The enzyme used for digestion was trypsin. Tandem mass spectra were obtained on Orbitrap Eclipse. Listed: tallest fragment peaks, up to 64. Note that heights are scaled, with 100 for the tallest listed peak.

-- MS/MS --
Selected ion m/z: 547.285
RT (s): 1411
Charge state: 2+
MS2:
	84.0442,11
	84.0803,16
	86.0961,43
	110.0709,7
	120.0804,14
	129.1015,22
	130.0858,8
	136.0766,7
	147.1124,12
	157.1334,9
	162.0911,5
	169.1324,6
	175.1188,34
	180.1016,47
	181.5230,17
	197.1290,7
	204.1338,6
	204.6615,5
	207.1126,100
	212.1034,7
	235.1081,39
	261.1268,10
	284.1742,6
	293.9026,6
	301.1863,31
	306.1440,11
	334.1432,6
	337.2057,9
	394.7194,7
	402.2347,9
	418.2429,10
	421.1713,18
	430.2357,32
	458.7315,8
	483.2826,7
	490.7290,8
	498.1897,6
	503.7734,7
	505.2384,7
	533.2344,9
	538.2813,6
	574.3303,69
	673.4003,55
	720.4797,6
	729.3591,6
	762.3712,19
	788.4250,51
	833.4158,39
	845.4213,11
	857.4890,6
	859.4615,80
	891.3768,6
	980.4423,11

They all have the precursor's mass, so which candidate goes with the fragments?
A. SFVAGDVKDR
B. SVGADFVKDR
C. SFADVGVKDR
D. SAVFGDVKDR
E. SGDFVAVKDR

C
Ion matches (b and y): 6 for A, 3 for B, 13 for C, 3 for D and 3 for E.

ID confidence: 0.99
Peaks accounted for:
  84.08 imm K-NH3
  120.08 imm F
  175.12 y1
  207.11 a2
  235.11 b2
  306.14 b3
  337.21 y6(2+)
  394.72 y7(2+)
  418.24 y3
  421.17 b4
  430.24 y8(2+)
  503.77 y9(2+)
  538.28 parent-H2O(2+)
  574.33 y5
  673.40 y6
  788.43 y7
  859.46 y8